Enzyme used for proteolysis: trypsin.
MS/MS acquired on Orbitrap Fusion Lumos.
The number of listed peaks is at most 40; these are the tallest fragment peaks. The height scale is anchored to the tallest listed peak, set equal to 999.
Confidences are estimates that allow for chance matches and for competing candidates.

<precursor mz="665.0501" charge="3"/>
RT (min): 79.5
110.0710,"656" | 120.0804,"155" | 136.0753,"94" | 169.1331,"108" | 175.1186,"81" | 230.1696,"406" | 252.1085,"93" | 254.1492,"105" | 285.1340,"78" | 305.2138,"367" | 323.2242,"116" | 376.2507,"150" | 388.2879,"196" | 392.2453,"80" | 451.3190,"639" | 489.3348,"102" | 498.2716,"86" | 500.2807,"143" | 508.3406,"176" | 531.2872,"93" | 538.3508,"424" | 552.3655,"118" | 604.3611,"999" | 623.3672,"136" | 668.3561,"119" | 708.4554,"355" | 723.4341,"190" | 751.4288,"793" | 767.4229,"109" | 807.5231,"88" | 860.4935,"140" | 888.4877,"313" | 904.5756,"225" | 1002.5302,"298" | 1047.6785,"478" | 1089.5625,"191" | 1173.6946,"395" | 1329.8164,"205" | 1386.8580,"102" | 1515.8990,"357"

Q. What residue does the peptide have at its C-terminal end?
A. Lysine, symbol K.

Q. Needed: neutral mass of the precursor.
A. 1992.128 Da. Working: subtract the proton mass 1.00728 from the m/z, then multiply by 3.

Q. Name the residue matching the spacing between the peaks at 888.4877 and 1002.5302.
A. The gap is 114.0425, which matches asparagine (N), residue mass 114.0429.

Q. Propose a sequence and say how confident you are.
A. {"[TMTpro]-ALDFHNSPVGISK[TMTpro]": 0.99}

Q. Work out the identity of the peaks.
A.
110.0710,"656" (imm. H) | 120.0804,"155" (imm. F) | 136.0753,"94" (?) | 169.1331,"108" (?) | 175.1186,"81" (?) | 230.1696,"406" (?) | 252.1085,"93" (int(HN)) | 254.1492,"105" (int(PVG)) | 285.1340,"78" (int(FH)) | 305.2138,"367" (whole tag) | 323.2242,"116" (?) | 376.2507,"150" (b1) | 388.2879,"196" (?) | 392.2453,"80" (?) | 451.3190,"639" (y1) | 489.3348,"102" (b2) | 498.2716,"86" (?) | 500.2807,"143" (?) | 508.3406,"176" (?) | 531.2872,"93" (?) | 538.3508,"424" (y2) | 552.3655,"118" (?) | 604.3611,"999" (b3) | 623.3672,"136" (?) | 668.3561,"119" (?) | 708.4554,"355" (y4) | 723.4341,"190" (a4) | 751.4288,"793" (b4) | 767.4229,"109" (?) | 807.5231,"88" (y5) | 860.4935,"140" (a5) | 888.4877,"313" (b5) | 904.5756,"225" (y6) | 1002.5302,"298" (b6) | 1047.6785,"478" (?) | 1089.5625,"191" (b7) | 1173.6946,"395" (?) | 1329.8164,"205" (?) | 1386.8580,"102" (?) | 1515.8990,"357" (?)

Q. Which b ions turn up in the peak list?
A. b1, b2, b3, b4, b5, b6 and b7.

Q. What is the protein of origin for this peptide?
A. Collagen alpha-1(XI) chain (Col11a1, Q61245), residues 43 to 55 (shared; other genes: 6).